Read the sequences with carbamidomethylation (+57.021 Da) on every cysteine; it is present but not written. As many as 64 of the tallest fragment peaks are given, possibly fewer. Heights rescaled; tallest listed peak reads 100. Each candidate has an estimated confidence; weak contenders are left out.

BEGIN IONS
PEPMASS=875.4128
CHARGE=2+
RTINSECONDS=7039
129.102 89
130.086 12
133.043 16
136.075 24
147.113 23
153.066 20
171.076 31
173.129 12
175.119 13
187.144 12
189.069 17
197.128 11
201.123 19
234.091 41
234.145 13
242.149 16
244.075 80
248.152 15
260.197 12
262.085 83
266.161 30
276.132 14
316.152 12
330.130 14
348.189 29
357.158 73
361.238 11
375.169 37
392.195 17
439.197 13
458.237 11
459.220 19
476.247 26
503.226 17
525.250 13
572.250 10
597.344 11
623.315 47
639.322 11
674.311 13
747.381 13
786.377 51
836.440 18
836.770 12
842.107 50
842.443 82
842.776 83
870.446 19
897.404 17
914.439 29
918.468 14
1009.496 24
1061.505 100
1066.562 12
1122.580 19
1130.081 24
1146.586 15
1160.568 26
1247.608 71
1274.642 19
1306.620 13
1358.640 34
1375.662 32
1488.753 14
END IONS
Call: CTIQSVFQYFQNSK
Probability: 99%
Monoisotopic mass: 1748.8192 Da; Intensity explained: 60%; Bond coverage: 12 of 13; Organism: Nematostella vectensis; Precursor neutral mass: 1748.811 Da
Marked peaks: y1-H2O at 129.102 | y1-NH3 at 130.086 | a1 at 133.043 | immonium Y at 136.075 | y1 at 147.113 | a2 at 234.091 | y2 at 234.145 | internal IQ at 242.149 | b2-H2O at 244.075 | b2 at 262.085 | internal FQ at 276.132 | y3 at 348.189 | b3-H2O at 357.158 | b3 at 375.169 | internal FQY at 439.197 | y4-H2O at 458.237 | y4-NH3 at 459.220 | y4 at 476.247 | b4 at 503.226 | b5-H2O at 572.250 | y5 at 623.315 | y6 at 786.377 | y7-NH3 at 897.404 | y7 at 914.439 | y8 at 1061.505 | y9 at 1160.568 | y10 at 1247.608 | y11-NH3 at 1358.640 | y11 at 1375.662 | y12 at 1488.753

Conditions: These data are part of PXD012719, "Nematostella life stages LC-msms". Origin (species): Nematostella vectensis. Peptides were generated by digestion with trypsin. Fragmentation: HCD; instrument: Q Exactive.